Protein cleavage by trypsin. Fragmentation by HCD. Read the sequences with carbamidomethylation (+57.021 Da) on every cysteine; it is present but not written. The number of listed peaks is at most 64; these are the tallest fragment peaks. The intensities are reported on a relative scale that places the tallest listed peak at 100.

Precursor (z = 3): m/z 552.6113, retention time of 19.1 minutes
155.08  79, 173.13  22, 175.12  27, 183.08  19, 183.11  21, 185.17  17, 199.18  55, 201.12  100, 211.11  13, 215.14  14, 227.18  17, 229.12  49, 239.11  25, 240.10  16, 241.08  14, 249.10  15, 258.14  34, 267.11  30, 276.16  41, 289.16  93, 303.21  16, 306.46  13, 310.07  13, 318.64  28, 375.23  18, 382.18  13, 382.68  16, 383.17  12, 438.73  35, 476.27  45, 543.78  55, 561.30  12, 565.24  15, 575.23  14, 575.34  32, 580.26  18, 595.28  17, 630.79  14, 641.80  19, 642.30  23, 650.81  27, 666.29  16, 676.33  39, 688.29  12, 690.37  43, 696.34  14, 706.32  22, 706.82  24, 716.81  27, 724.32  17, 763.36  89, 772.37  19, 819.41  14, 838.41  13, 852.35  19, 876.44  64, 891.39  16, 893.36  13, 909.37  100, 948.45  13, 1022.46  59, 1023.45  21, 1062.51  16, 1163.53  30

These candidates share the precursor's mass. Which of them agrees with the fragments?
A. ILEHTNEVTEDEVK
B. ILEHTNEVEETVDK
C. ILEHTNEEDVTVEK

Answer: C
Matched b and y ions by option: 7 for A, 6 for B and 11 for C.

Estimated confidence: 0.99
Peaks accounted for:
m/z 276.16: y2 +EK
m/z 375.23: y3 +V
m/z 476.27: y4 +T
m/z 575.34: y5 +V
m/z 690.37: y6 +D
m/z 819.41: y7 +E
m/z 948.45: y8 +E
m/z 1062.51: y9 +N
m/z 1163.53: y10 +T
m/z 650.81: y11++ +H
m/z 227.18: b2 +IL
m/z 258.14: y2-H2O
m/z 641.80: y11-H2O++
m/z 706.32: y12-H2O++
m/z 706.82: y12-NH3++
m/z 763.36: y13-NH3++
m/z 199.18: a2
m/z 642.30: y11-H2O++ isotope